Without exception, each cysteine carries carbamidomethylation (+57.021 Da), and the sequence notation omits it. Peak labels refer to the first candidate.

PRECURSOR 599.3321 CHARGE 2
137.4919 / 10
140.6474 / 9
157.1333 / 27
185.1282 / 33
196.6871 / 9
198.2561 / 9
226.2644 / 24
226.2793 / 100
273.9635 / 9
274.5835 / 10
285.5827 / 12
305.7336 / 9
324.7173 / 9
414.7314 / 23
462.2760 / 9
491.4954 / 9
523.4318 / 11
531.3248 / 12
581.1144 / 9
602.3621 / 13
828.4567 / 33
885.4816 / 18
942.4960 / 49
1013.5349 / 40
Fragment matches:
531.3248  y5
602.3621  y6
828.4567  y8
414.7314  y8^2
885.4816  y9
942.4960  y10
1013.5349  y11
185.1282  b2
157.1333  a2
Interpretation: ALAGGPEAAATLR
Est. probability: 99%
Calculated mass: 1196.6513 Da; Error: -1.4 ppm; Intensity explained: 50%; Bonds covered: 6 of 12; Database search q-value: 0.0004; Protein match: tRNA ligase phosphodiesterase domain-containing protein (CHLRE_07g352800v5, A0A2K3DLH3); Position in protein: 555-567; Order taken from the database: A1-L2, P6-E7, A9-R13

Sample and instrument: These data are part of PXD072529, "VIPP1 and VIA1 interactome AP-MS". Species listed for the study: Synechocystis sp. PCC 6803 and Chlamydomonas reinhardtii. Conditions of this sample: extract: co-immunoprecipitation eluate, in-gel trypsin digest. The protease here was trypsin. For these spectra the fragmentation method was HCD.